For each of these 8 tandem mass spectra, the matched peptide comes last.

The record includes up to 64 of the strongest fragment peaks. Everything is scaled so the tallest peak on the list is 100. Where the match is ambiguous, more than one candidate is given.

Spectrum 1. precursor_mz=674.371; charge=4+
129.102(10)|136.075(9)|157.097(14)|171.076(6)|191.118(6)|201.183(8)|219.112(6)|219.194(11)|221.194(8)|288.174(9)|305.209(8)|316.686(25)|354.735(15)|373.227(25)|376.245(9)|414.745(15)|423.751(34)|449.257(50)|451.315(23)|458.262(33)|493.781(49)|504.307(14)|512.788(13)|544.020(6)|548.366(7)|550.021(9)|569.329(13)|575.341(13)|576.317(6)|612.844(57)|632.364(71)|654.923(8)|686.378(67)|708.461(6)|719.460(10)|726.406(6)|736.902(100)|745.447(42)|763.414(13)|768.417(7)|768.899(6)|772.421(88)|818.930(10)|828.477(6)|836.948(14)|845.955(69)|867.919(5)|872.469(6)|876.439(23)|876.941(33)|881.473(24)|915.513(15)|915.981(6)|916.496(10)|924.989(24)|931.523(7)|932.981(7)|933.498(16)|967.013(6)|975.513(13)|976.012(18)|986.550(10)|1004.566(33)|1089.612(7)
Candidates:
1. [+304.2054]-AQAGLTSAFATFSLNSDTRK[+304.2054] | 99%
Mods: an iTRAQ 8-plex tag on the N-terminus and an iTRAQ 8-plex tag on K20
Order taken from the database: N15-D17, T18-R19
Identified fragments:
191.118,int(AF-CO)
219.112,int(AF)
305.209,whole tag
354.735,y3 2+
376.245,b1
451.315,y1
504.307,b2
512.788,y6 2+
569.329,y7 2+
575.341,b3
612.844,y8 2+
632.364,b4
686.378,y9 2+
708.461,y3
736.902,y10 2+
745.447,b5
763.414,y11-H2O 2+
772.421,y11 2+
836.948,y12-H2O 2+
845.955,y12 2+
872.469,y13-H2O 2+
881.473,y13 2+
915.513,b7-H2O
915.981,y14-H2O 2+
916.496,b7-NH3
924.989,y14 2+
975.513,y15 2+
976.012,y15 2+ M+1
986.550,b8-H2O
1004.566,b8

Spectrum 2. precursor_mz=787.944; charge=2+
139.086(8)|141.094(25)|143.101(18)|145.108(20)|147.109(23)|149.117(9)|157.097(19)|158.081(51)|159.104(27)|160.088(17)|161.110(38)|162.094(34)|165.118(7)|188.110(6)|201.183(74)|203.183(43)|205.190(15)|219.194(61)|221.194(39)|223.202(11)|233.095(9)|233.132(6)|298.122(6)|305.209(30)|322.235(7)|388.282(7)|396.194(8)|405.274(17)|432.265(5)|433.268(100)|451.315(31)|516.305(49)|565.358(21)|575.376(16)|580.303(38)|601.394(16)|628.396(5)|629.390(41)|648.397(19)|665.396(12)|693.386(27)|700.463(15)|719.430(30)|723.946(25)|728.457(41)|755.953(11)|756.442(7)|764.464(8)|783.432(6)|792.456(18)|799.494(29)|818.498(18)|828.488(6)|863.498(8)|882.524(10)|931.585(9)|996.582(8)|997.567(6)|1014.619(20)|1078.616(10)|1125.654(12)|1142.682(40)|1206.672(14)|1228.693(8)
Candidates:
1. [+304.2054]-QM[+15.9949]IVAM[+15.9949]NK[+304.2054] | 99%
Mods: an iTRAQ 8-plex tag on the N-terminus, oxidation on M2, oxidation on M6 and an iTRAQ 8-plex tag on K8
Order taken from the database: none
Identified fragments:
305.209,whole tag
405.274,a1
433.268,b1
451.315,y1
516.305,b2-CH4SO
565.358,y2
580.303,b2
629.390,b3-CH4SO
648.397,y3-CH4SO
665.396,a3
693.386,b3
719.430,y4-CH4SO
728.457,b4-CH4SO
764.464,a4
783.432,y4
792.456,b4
799.494,b5-CH4SO
818.498,y5-CH4SO
863.498,b5
931.585,y6-CH4SO
1078.616,y7-CH4SO

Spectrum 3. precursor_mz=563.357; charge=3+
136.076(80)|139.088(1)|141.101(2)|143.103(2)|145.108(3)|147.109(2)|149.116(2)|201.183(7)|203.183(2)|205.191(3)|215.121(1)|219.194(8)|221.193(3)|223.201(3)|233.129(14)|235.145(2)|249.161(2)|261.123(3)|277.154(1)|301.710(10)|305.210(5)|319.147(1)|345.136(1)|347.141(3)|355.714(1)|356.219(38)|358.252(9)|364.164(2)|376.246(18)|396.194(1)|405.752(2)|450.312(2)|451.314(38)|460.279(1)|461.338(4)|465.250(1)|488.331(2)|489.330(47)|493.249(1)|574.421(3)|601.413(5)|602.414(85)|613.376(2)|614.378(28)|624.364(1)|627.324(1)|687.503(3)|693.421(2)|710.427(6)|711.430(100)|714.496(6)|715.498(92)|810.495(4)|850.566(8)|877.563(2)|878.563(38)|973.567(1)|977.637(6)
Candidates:
1. [+304.2054]-AIILYVPYK[+304.2054] | 99%
Mods: an iTRAQ 8-plex tag on the N-terminus and an iTRAQ 8-plex tag on K9
Order taken from the database: none
Identified fragments:
136.076,imm Y
233.129,int(PY-CO)
261.123,int(PY)
277.154,int(LY)
305.210,whole tag
356.219,y3 2+
376.246,b1
405.752,y4 2+
451.314,y1
461.338,a2
489.330,b2
574.421,a3
602.414,b3
614.378,y2
687.503,a4
693.421,y3-H2O
711.430,y3
715.498,b4
810.495,y4
850.566,a5
878.563,b5
973.567,y5
977.637,b6

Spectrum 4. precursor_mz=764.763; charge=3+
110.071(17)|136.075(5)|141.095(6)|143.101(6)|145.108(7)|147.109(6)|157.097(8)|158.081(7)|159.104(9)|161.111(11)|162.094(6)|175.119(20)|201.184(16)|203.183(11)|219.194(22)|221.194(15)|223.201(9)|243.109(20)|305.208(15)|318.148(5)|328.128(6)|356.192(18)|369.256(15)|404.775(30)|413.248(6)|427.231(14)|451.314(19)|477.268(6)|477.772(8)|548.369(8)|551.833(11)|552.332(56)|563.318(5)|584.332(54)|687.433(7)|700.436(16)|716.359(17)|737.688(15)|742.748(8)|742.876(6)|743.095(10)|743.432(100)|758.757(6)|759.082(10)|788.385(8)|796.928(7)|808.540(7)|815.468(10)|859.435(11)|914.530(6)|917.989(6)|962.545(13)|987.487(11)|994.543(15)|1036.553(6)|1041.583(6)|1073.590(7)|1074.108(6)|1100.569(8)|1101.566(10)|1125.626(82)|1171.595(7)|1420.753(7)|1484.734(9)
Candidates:
1. [+304.2054]-K[+304.2054]APM[+15.9949]DPNVDLEVLAR | 99%
Mods: an iTRAQ 8-plex tag on the N-terminus, an iTRAQ 8-plex tag on K1 and oxidation on M4
Order taken from the database: P3-D5, P6-N7, L10-E11, V12-A14
Identified fragments:
175.119,y1
369.256,b1 2+
404.775,b2 2+
563.318,y10 2+
584.332,b5 2+
700.436,y6
742.876,y13 2+
743.432,parent-CH4SO 3+
758.757,parent-H2O 3+
759.082,parent-NH3 3+
796.928,b9 2+
808.540,b2
815.468,y7
914.530,y8
917.989,b11 2+
1125.626,y10
1484.734,y13

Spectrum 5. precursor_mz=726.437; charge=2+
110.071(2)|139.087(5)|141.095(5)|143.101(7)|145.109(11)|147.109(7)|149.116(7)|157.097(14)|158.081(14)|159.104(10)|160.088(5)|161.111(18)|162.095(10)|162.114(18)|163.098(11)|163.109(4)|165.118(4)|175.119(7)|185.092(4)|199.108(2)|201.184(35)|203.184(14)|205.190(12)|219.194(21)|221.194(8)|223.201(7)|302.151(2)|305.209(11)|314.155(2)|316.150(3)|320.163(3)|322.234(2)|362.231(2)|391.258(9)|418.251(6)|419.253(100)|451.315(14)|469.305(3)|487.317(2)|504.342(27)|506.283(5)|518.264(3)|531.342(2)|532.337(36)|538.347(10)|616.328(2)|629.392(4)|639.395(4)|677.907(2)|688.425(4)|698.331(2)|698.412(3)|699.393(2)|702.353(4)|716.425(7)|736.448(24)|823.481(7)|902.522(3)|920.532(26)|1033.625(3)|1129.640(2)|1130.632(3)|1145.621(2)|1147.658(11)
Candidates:
1. [+304.2054]-NLPSPTSK[+304.2054] | 99%
Mods: an iTRAQ 8-plex tag on the N-terminus and an iTRAQ 8-plex tag on K8
Order taken from the database: none
Identified fragments:
157.097,int(PS-CO)
185.092,int(PS)
199.108,int(PT)
305.209,whole tag
391.258,a1
419.253,b1
451.315,y1
504.342,a2
532.337,b2
538.347,y2
629.392,b3
639.395,y3
688.425,a4
698.412,b4-H2O
699.393,b4-NH3
716.425,b4
736.448,y4
823.481,y5
902.522,y6-H2O
920.532,y6
1033.625,y7

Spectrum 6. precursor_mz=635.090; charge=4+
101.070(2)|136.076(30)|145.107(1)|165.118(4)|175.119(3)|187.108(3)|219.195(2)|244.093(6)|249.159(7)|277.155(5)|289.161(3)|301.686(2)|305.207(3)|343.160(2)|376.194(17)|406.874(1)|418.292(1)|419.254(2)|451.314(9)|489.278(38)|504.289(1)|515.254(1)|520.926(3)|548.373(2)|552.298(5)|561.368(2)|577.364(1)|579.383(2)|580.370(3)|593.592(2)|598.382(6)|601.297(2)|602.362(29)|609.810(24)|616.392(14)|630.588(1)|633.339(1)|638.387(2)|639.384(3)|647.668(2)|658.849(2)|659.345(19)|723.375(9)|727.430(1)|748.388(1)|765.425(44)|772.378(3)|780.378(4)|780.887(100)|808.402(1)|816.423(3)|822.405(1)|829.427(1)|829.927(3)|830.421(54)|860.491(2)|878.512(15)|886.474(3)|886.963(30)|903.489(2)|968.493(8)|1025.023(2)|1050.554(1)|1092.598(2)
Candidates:
1. [+304.2054]-NVDRWQDVQDVLYLLSNR | 99%
Mods: an iTRAQ 8-plex tag on the N-terminus
Order taken from the database: V2-Q6
Identified fragments:
101.070,imm Q
136.076,imm Y
175.119,y1
244.093,int(QD)
249.159,int(LY-CO)
277.155,int(LY)
289.161,y2
301.686,y5 2+
343.160,int(QDV)
376.194,y3
419.254,b1
489.278,y4
552.298,b6 2+
601.297,b7-NH3 2+
602.362,y5
609.810,b7 2+
630.588,parent-H2O 4+
659.345,b8 2+
723.375,b9 2+
748.388,y6-NH3
765.425,y6
772.378,b10-NH3 2+
780.887,b10 2+
830.421,b11 2+
860.491,y7-H2O
878.512,y7
886.963,b12 2+
968.493,b13 2+
1092.598,y9

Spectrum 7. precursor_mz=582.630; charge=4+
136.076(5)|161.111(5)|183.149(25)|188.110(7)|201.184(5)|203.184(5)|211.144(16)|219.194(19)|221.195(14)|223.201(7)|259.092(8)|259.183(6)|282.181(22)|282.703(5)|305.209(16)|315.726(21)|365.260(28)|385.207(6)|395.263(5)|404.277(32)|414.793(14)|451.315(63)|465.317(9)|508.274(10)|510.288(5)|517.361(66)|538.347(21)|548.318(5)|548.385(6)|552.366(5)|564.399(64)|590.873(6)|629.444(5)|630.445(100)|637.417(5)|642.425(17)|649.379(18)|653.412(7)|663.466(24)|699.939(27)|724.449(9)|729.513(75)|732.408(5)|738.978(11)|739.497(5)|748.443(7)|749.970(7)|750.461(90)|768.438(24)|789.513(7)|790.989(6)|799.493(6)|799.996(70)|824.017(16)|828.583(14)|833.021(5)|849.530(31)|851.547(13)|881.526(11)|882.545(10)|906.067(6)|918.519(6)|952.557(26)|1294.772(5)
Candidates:
1. [+304.2054]-VLLVVTDK[+304.2054]TSVLK[+304.2054] | 99%
Mods: an iTRAQ 8-plex tag on the N-terminus, an iTRAQ 8-plex tag on K8 and an iTRAQ 8-plex tag on K13
Order taken from the database: T9-S10
Identified fragments:
282.703,y2 2+
305.209,whole tag
404.277,b1
451.315,y1
517.361,b2
564.399,y2
630.445,b3
642.425,y6 2+
649.379,int(TDK[+304.2054])
663.466,y3
699.939,y7 2+
729.513,b4
738.978,b8 2+
748.443,int(VTDK[+304.2054])
750.461,y8 2+
790.989,y9-H2O 2+
799.996,y9 2+
824.017,b10-H2O 2+
828.583,b5
833.021,b10 2+
849.530,y10 2+
851.547,y5
882.545,b11 2+
906.067,y11 2+

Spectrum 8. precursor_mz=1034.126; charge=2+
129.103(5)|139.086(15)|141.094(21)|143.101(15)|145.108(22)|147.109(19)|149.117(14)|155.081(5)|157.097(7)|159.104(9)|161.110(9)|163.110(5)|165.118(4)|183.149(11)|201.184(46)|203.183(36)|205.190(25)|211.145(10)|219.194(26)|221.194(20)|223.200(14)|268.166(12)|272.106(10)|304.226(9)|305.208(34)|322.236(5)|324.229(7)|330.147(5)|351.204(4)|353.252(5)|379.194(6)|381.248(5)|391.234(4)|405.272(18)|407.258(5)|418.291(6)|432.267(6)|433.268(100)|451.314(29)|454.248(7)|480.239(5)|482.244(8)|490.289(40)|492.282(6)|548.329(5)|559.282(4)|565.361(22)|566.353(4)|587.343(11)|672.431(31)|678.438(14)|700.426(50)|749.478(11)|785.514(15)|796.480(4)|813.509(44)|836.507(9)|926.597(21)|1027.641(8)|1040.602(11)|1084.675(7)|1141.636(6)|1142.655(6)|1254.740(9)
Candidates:
1. [+304.2054]-QGPIILTGFSALNK[+304.2054] | 99%
Mods: an iTRAQ 8-plex tag on the N-terminus and an iTRAQ 8-plex tag on K14
Order taken from the database: none
Identified fragments:
155.081,int(GP)
183.149,int(PI-CO)
211.145,int(PI)
268.166,int(GPI)
324.229,int(PII)
381.248,int(GPII)
405.272,a1
433.268,b1
451.314,y1
490.289,b2
548.329,y2-NH3
565.361,y2
587.343,b3
672.431,a4
678.438,y3
700.426,b4
749.478,y4
785.514,a5
796.480,b5-NH3
813.509,b5
836.507,y5
926.597,b6
1027.641,b7
1040.602,y7
1084.675,b8
1141.636,y8
1254.740,y9

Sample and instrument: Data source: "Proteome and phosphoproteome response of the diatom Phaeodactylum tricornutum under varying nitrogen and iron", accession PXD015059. Organism(s): Phaeodactylum tricornutum. Protein cleavage by trypsin. Instrument | LTQ Orbitrap Velos.